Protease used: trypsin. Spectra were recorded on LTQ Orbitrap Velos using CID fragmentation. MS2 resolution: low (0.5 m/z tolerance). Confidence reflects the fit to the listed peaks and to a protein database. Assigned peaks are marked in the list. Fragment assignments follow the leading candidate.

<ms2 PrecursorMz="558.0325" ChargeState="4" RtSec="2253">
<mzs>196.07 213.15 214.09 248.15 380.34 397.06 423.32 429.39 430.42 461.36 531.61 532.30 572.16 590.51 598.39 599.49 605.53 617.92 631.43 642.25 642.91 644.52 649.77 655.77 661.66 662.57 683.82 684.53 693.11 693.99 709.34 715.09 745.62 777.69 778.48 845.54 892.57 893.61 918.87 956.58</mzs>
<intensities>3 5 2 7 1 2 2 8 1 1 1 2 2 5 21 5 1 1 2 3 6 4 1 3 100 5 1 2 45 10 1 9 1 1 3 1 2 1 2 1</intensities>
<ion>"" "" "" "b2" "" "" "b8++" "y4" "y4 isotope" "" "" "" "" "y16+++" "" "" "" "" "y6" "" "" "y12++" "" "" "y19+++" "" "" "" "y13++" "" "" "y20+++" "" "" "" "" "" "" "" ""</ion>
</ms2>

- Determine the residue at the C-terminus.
  It is lysine (K).

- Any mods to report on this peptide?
  Yes, carbamidomethylation on C2.

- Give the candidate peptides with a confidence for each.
  SC(+57.02)GGVLRDPPGKIFNSDGPQK
ID confidence: near certain
Lower-ranked matches: none found

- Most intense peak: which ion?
  It is y19+++ at m/z 661.66: the last 19 residues (GGVLRDPPGKIFNSDGPQK), charge 3+.